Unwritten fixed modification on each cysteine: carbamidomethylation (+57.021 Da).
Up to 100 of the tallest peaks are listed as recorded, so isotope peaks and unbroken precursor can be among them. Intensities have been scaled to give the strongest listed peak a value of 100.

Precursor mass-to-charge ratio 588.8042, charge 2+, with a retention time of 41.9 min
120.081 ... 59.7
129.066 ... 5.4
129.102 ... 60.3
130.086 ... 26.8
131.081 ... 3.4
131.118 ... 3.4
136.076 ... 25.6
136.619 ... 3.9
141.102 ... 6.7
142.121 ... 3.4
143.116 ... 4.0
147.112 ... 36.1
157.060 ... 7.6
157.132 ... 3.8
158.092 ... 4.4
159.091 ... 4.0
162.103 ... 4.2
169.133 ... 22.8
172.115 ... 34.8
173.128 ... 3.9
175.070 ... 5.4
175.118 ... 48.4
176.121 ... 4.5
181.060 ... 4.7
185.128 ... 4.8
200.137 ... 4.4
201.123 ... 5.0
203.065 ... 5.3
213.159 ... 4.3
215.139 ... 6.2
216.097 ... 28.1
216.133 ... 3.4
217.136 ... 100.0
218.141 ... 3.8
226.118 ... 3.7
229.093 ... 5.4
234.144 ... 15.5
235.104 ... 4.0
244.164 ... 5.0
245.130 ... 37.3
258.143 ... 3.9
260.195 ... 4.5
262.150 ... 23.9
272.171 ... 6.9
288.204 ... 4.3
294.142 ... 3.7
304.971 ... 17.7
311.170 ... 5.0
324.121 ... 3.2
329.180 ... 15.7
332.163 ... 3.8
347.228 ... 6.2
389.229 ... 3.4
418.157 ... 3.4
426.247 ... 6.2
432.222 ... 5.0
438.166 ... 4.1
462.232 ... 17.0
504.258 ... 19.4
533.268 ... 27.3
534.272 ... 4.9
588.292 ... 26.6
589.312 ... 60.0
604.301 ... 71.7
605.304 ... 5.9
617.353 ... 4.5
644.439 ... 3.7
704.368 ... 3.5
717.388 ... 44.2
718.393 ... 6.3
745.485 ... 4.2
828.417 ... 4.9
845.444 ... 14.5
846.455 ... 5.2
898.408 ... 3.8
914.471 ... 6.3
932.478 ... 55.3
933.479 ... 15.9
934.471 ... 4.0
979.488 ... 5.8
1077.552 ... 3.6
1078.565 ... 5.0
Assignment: MLSQLAAAESR (prob. 99%)
Chemical formula: C48H85N15O17S
Theoretical neutral mass: 1175.5969 Da
Precursor mass error: -2.6 ppm
Intensity explained: 49%
Bonds covered: 8 of 10
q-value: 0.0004
From protein: CTTNBP2 N-terminal-like protein (Cttnbp2nl, Q99LJ0)
Taxon: Mus musculus
Peak identities: int(LA-CO) at 157.132, y(1)-NH3 at 158.092, int(LS-CO) at 173.128, y(1) at 175.118, y(1) 13C at 176.121, int(LA) at 185.128, int(LS) at 201.123, int(SQ) at 216.097, a(2) at 217.136, a(2) 13C at 218.141, b(2) at 245.130, y(2) at 262.150, y(6)-NH3++ at 294.142, int(LSQ-H2O) at 311.170, int(LSQ) at 329.180, b(3) at 332.163, y(4) at 462.232, y(5) at 533.268, y(5) 13C at 534.272, y(6) at 604.301, y(6) 13C at 605.304, y(7) at 717.388, y(7) 13C at 718.393, y(8)-NH3 at 828.417, y(8) at 845.444, y(8) 13C at 846.455, y(9)-H2O at 914.471, y(9) at 932.478, y(9) 13C at 933.479

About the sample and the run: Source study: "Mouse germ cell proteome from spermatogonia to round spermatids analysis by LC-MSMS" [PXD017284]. Origin (species): Mus musculus. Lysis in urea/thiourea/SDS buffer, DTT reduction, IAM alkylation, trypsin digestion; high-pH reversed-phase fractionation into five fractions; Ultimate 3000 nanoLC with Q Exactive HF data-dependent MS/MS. Enzyme used for proteolysis: trypsin. Acquisition: HCD on Q Exactive HF.